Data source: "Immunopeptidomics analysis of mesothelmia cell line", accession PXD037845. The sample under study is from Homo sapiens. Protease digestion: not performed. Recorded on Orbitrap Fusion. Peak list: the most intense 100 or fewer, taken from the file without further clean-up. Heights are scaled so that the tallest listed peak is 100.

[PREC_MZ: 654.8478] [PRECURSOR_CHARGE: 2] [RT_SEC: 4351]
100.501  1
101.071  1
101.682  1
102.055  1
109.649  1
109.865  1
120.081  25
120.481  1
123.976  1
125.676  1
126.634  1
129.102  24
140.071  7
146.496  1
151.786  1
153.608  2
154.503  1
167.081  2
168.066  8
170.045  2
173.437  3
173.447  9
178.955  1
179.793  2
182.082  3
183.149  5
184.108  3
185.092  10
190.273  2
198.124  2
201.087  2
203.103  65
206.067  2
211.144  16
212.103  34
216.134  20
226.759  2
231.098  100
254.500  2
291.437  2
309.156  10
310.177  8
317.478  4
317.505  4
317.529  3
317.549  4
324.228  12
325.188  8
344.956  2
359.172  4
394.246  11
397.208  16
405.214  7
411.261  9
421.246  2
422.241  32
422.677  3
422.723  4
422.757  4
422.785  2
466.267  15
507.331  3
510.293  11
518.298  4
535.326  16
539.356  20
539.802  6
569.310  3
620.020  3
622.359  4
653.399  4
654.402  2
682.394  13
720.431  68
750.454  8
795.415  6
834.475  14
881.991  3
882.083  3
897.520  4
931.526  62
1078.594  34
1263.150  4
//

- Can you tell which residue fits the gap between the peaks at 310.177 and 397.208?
  It works out to 87.031, which fits serine (S) (residue mass 87.032).

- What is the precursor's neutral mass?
  With 1.00728 as the proton mass, (m/z − 1.00728) × 2 = 1307.681 Da.

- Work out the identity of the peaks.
  182.082: y1, 310.177: y2, 397.208: y3, 510.293: y4, 720.431: y6, 834.475: y7, 931.526: y8, 466.267: y8^2+, 1078.594: y9, 539.802: y9^2+, 231.098: b2, 203.103: a2, 183.149: internal PL-28, 184.108: internal PN-28, 198.124: internal SK-18, 211.144: internal PL, 212.103: internal PN, 216.134: internal SK, 309.156: internal PNP, 324.228: internal PLI, 325.188: internal NPL, 359.172: internal FPN, 411.261: internal PLIS, 422.241: internal PNPL, 535.326: internal PNPLI, 539.356: internal PLISK, 622.359: internal PNPLIS, 102.055: immonium E, 120.081: immonium F

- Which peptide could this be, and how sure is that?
  TEFPNPLISKY
Confidence in the match: 99%
Next best: -

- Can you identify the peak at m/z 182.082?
  At m/z 182.082: y1, corresponding to the last residue (Y), charge 1+.

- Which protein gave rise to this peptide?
  GON-4-like protein (GON4L, Q3T8J9), residues 844 to 854.